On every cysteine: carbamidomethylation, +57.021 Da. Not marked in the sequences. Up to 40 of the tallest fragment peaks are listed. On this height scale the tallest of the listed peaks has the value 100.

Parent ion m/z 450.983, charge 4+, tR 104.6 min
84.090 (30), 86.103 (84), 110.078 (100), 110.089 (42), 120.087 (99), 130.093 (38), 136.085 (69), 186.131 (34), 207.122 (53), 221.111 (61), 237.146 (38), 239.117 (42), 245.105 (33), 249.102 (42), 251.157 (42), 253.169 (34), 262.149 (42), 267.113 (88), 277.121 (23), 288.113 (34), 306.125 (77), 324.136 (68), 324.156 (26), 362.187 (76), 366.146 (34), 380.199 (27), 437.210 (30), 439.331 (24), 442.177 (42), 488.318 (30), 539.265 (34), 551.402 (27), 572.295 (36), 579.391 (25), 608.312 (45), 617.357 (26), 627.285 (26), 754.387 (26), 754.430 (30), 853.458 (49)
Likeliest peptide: GEHLYSFNVHELLDK (99%)
Mods: none | Explained intensity: 30% | Cleavages seen: 7 of 14 | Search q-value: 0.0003 | Observed mass: 1799.903 Da
Labelled peaks: y1-NH3 (130.093); y2-NH3 (245.105); y2 (262.149); b3-H2O (306.125); b3 (324.136); internal EHL-H2O (362.187); internal EHL (380.199); b4 (437.210); y4 (488.318); y5 (617.357); y6 (754.430); y7 (853.458)

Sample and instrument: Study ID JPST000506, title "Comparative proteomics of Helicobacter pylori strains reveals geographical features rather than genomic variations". Conditions of this sample: organism: Helicobacter pylori. Digestion: trypsin.